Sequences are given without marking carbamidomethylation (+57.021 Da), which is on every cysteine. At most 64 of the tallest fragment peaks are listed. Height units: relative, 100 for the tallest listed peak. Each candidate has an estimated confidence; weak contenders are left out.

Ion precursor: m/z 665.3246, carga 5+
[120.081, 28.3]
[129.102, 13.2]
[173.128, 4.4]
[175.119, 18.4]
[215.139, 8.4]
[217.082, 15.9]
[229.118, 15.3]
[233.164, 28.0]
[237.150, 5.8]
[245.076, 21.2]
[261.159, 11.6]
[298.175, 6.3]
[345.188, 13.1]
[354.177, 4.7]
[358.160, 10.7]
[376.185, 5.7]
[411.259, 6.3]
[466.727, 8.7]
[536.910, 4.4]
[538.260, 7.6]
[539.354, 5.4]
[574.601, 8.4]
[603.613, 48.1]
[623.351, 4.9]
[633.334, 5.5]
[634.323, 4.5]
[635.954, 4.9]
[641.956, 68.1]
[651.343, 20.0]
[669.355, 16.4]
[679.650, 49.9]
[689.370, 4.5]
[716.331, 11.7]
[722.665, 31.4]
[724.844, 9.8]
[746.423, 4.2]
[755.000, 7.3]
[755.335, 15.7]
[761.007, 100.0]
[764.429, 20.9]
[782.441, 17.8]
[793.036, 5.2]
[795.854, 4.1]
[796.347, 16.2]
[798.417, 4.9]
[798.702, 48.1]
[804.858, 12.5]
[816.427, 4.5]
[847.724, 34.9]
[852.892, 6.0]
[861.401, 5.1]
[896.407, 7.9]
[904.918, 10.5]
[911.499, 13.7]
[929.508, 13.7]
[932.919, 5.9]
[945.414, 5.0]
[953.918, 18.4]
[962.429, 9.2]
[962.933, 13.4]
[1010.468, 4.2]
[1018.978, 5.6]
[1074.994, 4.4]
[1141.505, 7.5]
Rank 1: ENKPSIIFIDEIDSLCGSRSENESEAARR 99%
PTMs: only the fixed ones
Elemental formula: C137H224N42O52S
Precursor mass error: -0.9 ppm
Matched intensity: 88%
Backbone bonds with an ion: 15 of 28
From protein: Vacuolar protein sorting-associated protein 4B (VPS4B, O75351)
Taxon: Homo sapiens
Precursor neutral mass: 3321.587 Da
Residues the ladder does not order: E1-I6, G17-E21, N22-E23, S24-E25, A26-R28
Explained peaks:
175.119,y1
237.150,y4++
689.370,y6
345.188,y6++
466.727,y8++
724.844,y13++
804.858,y14++
536.910,y14+++
861.401,y15++
574.601,y15+++
904.918,y16++
603.613,y16+++
962.429,y17++
641.956,y17+++
1018.978,y18++
679.650,y18+++
722.665,y19+++
761.007,y20+++
798.702,y21+++
847.724,y22+++
669.355,b6
782.441,b7
929.508,b8
716.331,y13-NH3++
795.854,y14-H2O++
796.347,y14-NH3++
852.892,y15-NH3++
896.407,y16-NH3++
953.918,y17-NH3++
1010.468,y18-NH3++
354.177,b3-H2O
538.260,b5-H2O
651.343,b6-H2O
764.429,b7-H2O
911.499,b8-H2O
217.082,int. SE
229.118,int. ID
233.164,int. IF-CO
245.076,int. DE
261.159,int. IF
298.175,int. PSI
358.160,int. IDE
376.185,int. FID
411.259,int. PSII
120.081,imm(F)
962.933,y17++ isotope

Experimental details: The sample was prepared from Homo sapiens. The sample: clinical group: histologically normal; time: fetal; material: ovary; extract: basic reversed-phase peptide fractionation; method: basic reversed-phase fractionation, LTQ Orbitrap Elite; fraction: 24. Cleavage enzyme: trypsin. Fragmentation | HCD.